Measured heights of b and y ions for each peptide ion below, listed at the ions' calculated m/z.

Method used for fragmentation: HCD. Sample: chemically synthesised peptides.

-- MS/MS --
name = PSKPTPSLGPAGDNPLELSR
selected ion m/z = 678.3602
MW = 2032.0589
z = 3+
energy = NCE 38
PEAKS
157.097 / 9 "b3++"
175.119 / 15 "y1"
185.092 / 16 "b2"
262.151 / 14 "y2"
313.187 / 23 "b3"
348.190 / 2 "b7++"
357.711 / 13 "y6++"
375.235 / 24 "y3"
410.240 / 3 "b4"
433.243 / 3 "b9++"
481.769 / 1 "b10++"
504.278 / 35 "y4"
511.287 / 7 "b5"
517.287 / 1 "b11++"
536.275 / 1 "y10++"
584.801 / 10 "y11++"
613.312 / 3 "y12++"
617.362 / 25 "y5"
660.333 / 1 "b14++"
714.414 / 100 "y6"
761.897 / 1 "y15++"
808.456 / 6 "b8"
812.420 / 2 "y16++"
828.457 / 51 "y7"
865.478 / 21 "b9"
943.484 / 16 "y8"
1000.506 / 53 "y9"
1033.568 / 1 "b11"
1071.543 / 29 "y10"
1168.596 / 15 "y11"
1205.616 / 3 "b13"
1225.617 / 15 "y12"
1319.659 / 2 "b14"

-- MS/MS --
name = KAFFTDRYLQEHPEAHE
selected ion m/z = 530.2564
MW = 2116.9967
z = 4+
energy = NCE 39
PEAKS
148.060 / 100 "y1"
200.139 / 10 "b2"
285.119 / 90 "y2"
291.630 / 28 "y5++"
356.156 / 53 "y3"
360.159 / 8 "y6++"
485.199 / 19 "y4"
542.250 / 5 "y13+++"
571.803 / 8 "b9++"
582.252 / 99 "y5"
591.273 / 6 "y14+++"
640.295 / 8 "y15+++"
700.354 / 8 "b11++"
704.834 / 10 "y11++"
719.311 / 10 "y6"
812.871 / 13 "y13++"
886.405 / 24 "y14++"

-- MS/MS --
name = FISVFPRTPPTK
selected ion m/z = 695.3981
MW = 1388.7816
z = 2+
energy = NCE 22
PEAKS
147.113 / 13 "y1"
261.160 / 45 "b2"
345.213 / 4 "y3"
348.192 / 25 "b3"
442.266 / 24 "y4"
447.260 / 16 "b4"
472.272 / 6 "y8++"
521.806 / 11 "y9++"
543.314 / 8 "y5"
565.322 / 96 "y10++"
594.329 / 16 "b5"
621.864 / 14 "y11++"
699.415 / 4 "y6"
796.468 / 100 "y7"
847.482 / 6 "b7"
943.536 / 60 "y8"
948.530 / 19 "b8"
1042.604 / 13 "y9"
1129.636 / 82 "y10"
1243.683 / 10 "b11"

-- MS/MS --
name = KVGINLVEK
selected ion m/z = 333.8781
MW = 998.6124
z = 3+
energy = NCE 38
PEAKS
147.113 / 100 "y1"
228.171 / 12 "b2"
276.155 / 31 "y2"
285.192 / 39 "b3"
375.224 / 31 "y3"
398.276 / 19 "b4"
512.319 / 12 "b5"

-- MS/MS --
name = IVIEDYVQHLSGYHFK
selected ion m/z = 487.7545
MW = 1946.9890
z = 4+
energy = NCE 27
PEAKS
147.113 / 3 "y1"
213.160 / 55 "b2"
294.181 / 10 "y2"
326.166 / 1 "y5++"
326.244 / 2 "b3"
369.682 / 1 "y6++"
405.880 / 1 "y10+++"
426.224 / 1 "y7++"
431.240 / 7 "y3"
460.235 / 3 "y11+++"
494.754 / 13 "y8++"
498.577 / 1 "y12+++"
541.591 / 1 "y13+++"
558.783 / 12 "y9++"
570.313 / 2 "b5"
579.286 / 15 "y14+++"
594.303 / 1 "y4"
608.317 / 28 "y10++"
612.309 / 1 "y15+++"
651.325 / 7 "y5"
689.849 / 26 "y11++"
733.377 / 1 "b6"
738.357 / 25 "y6"
747.362 / 100 "y12++"
811.884 / 97 "y13++"
851.441 / 11 "y7"
868.426 / 7 "y14++"
988.500 / 11 "y8"
1116.558 / 4 "y9"
1215.627 / 1 "y10"

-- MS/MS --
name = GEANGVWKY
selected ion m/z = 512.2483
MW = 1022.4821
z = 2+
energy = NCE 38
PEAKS
182.081 / 30 "y1"
187.071 / 100 "b2"
258.108 / 11 "b3"
310.176 / 66 "y2"
372.151 / 2 "b4"
429.173 / 3 "b5"
496.255 / 36 "y3"
595.324 / 3 "y4"
652.345 / 13 "y5"
714.321 / 2 "b7"
766.388 / 10 "y6"
837.425 / 12 "y7"

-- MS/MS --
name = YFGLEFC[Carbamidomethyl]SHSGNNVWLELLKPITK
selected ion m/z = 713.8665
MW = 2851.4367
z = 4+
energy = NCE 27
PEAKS
147.113 / 3 "y1"
248.160 / 2 "y2"
311.139 / 20 "b2"
368.160 / 12 "b3"
406.784 / 2 "y7++"
458.297 / 10 "y4"
471.305 / 2 "y8++"
481.245 / 2 "b4"
527.847 / 3 "y9++"
586.392 / 7 "y5"
620.887 / 6 "y10++"
699.370 / 2 "y18+++"
699.476 / 6 "y6"
748.393 / 10 "y19+++"
791.407 / 19 "y20+++"
806.846 / 2 "b14++"
812.560 / 6 "y7"
829.102 / 7 "y21+++"
848.109 / 100 "y22+++"
856.491 / 3 "y15++"
897.132 / 15 "y23+++"
925.020 / 2 "y16++"
941.603 / 10 "y8"
968.536 / 3 "y17++"
1048.552 / 3 "y18++"
1054.687 / 7 "y9"
1122.086 / 2 "y19++"
1240.766 / 5 "y10"

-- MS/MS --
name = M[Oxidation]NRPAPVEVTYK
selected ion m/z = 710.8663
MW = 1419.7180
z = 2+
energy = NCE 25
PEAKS
147.113 / 53 "y1"
262.086 / 4 "b2"
310.176 / 100 "y2"
411.224 / 87 "y3"
418.187 / 23 "b3"
456.224 / 38 "b8++"
505.758 / 35 "b9++"
510.292 / 56 "y4"
556.282 / 50 "b10++"
586.277 / 25 "b5"
637.814 / 11 "b11++"
639.335 / 17 "y5"
782.398 / 28 "b7"
835.456 / 15 "y7"
911.440 / 82 "b8"
1003.546 / 26 "y9"
1010.509 / 67 "b9"
1111.556 / 81 "b10"
1274.620 / 57 "b11"

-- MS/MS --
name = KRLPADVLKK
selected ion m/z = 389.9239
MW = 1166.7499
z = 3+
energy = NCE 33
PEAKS
147.113 / 63 "y1"
194.650 / 1 "y3++"
244.184 / 9 "y4++"
248.174 / 10 "b4++"
275.208 / 55 "y2"
283.692 / 8 "b5++"
285.203 / 19 "b2"
341.206 / 37 "b6++"
385.742 / 5 "y7++"
388.292 / 46 "y3"
390.740 / 10 "b7++"
398.287 / 17 "b3"
442.284 / 9 "y8++"
487.360 / 20 "y4"
511.329 / 3 "b9++"
520.335 / 15 "y9++"
566.377 / 17 "b5"
602.387 / 31 "y5"
673.424 / 11 "y6"
681.404 / 100 "b6"
770.477 / 4 "y7"
780.473 / 25 "b7"
893.557 / 15 "b8"

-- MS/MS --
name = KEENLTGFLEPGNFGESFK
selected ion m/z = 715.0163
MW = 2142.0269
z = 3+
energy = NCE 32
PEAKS
147.113 / 9 "y1"
258.145 / 2 "b2"
294.181 / 5 "y2"
358.185 / 1 "b6++"
381.213 / 12 "y3"
387.187 / 3 "b3"
460.230 / 3 "b8++"
491.735 / 83 "y9++"
501.230 / 3 "b4"
510.256 / 5 "y4"
567.277 / 23 "y5"
614.314 / 7 "b5"
714.346 / 14 "y6"
715.352 / 24 "b13++"
715.362 / 24 "b6"
772.384 / 30 "b7"
828.389 / 12 "y7"
885.410 / 26 "y8"
919.452 / 51 "b8"
982.463 / 100 "y9"
1032.536 / 19 "b9"
1111.505 / 8 "y10"
1161.579 / 12 "b10"
1224.589 / 2 "y11"

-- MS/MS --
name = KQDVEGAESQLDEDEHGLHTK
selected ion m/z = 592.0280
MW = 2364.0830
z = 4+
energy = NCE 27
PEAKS
147.113 / 8 "y1"
248.160 / 8 "y2"
300.653 / 5 "b5++"
329.164 / 6 "b6++"
346.696 / 5 "y6++"
364.682 / 9 "b7++"
411.217 / 7 "y7++"
429.204 / 15 "b8++"
468.730 / 4 "y8++"
471.256 / 16 "b4"
472.720 / 5 "b9++"
503.571 / 9 "y13+++"
533.252 / 12 "y9++"
590.765 / 66 "y10++"
593.291 / 7 "b11++"
600.299 / 23 "b5"
647.307 / 100 "y11++"
657.320 / 42 "b6"
692.384 / 6 "y6"
711.336 / 37 "y12++"
728.357 / 56 "b7"
754.852 / 84 "y13++"
819.374 / 22 "y14++"
857.400 / 37 "b8"
944.432 / 6 "b9"
1072.491 / 4 "b10"